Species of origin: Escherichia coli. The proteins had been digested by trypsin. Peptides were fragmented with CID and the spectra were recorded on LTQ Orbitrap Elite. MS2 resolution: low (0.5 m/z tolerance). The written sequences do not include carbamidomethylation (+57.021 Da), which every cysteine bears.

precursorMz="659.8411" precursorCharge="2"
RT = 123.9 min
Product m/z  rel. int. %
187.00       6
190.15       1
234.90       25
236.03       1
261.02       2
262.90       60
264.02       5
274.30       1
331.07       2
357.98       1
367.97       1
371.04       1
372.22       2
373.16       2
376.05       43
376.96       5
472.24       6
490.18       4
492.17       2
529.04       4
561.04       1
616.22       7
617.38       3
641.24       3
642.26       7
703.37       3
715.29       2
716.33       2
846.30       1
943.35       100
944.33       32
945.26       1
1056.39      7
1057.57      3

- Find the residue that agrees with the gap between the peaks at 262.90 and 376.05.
  Subtraction gives 113.15, which matches the residue mass of leucine or isoleucine (L/I) (113.08).

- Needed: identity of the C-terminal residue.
  Arginine, i.e. R.

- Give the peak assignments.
  y3	373.16
y5	616.22
y6	715.29
y8	943.35
y8++	472.24
y9	1056.39
b2	262.90
b3	376.05
b6	703.37
a2	234.90
b3 isotope	376.96
y5 isotope	617.38
y8 isotope	944.33
y9 isotope	1057.57

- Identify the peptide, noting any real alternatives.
  MMIPMVNEVVR, almost certain

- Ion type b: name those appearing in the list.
  b2, b3 and b6.